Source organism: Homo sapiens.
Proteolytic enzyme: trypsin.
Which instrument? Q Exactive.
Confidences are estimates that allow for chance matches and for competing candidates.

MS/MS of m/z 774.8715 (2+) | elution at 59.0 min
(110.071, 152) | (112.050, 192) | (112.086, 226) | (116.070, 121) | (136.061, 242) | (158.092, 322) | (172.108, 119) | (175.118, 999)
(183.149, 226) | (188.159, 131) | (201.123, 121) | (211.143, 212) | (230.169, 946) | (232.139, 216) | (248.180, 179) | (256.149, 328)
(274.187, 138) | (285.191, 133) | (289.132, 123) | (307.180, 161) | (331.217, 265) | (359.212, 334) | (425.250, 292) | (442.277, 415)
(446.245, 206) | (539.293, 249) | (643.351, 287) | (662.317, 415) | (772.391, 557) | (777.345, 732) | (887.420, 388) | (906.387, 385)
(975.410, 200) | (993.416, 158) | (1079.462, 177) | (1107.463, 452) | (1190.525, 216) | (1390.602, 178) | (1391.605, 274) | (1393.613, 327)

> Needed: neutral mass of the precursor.
1547.728 Da, which is the difference m/z − 1.00728 multiplied by 2.

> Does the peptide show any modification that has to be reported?
Modified: yes (a TMT 6/10/11-plex tag on the N-terminus).

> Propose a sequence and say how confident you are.
[+229.1629]-ESTDDESNPLGR
Confidence in the match: secure, 99%

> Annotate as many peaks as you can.
112.086: immonium R-NH3
158.092: y1-NH3
175.118: y1
183.149: internal-PL-CO
211.143: internal-PL
230.169: whole tag
232.139: y2
331.217: a1
359.212: b1
425.250: y4-NH3
442.277: y4
446.245: b2
539.293: y5-NH3
643.351: y6
662.317: b4
772.391: y7
777.345: b5
887.420: y8
906.387: b6
975.410: b7-H2O
993.416: b7
1079.462: a8
1107.463: b8
1190.525: y11

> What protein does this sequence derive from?
E3 ubiquitin-protein ligase TRIP12 (TRIP12, Q14669), residues 1375 to 1386.

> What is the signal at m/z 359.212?
m/z: 359.212 | Ion: b1 | Description: the first residue (E), charge 1+

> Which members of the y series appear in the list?
y1, y2, y4, y6, y7, y8 and y11.